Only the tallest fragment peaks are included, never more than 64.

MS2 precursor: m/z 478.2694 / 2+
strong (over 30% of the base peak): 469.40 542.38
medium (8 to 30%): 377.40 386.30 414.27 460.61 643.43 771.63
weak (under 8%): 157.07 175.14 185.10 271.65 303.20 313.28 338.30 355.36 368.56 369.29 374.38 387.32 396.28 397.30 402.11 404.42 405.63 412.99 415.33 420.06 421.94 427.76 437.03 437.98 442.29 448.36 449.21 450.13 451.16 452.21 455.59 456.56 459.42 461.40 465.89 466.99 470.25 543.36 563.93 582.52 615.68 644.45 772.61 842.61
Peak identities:
303.20,y_2 +QR
542.38,y_5 +PAA
271.65,y_5^2
643.43,y_6 +T
771.63,y_7 +Q
421.94,y_8^2 +A
185.10,b_2 +IA
313.28,b_3 +Q
414.27,b_4 +T
377.40,y_7-H2O^2
396.28,b_4-H2O
386.30,y_7^2 or a_4
469.40,precursor-H2O^2
415.33,b_4 iso1
543.36,y_5 iso1
644.45,y_6 iso1
772.61,y_7 iso1
Possible sequences:
- IAQTPAAQR (99%)
Modified residues: none
Calculated monoisotopic mass: 954.5247 Da
Precursor mass error: -0.5 ppm
Bonds covered: 5 of 8
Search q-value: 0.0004

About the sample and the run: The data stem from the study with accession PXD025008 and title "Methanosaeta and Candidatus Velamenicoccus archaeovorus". Sample conditions: run type: fraction series; organism: Methanosaeta and Candidatus Velamenicoccus archaeovorus (enrichment culture); material: cells; medium: methanogenic medium with limonene as carbon source; extract: 10 000 S pellet (10kS cells); fraction: gel slice 01. The digestion used trypsin. The mass spectrometer used was LTQ Orbitrap Velos, with CID as the fragmentation method. Fragment tolerance: 0.5 m/z.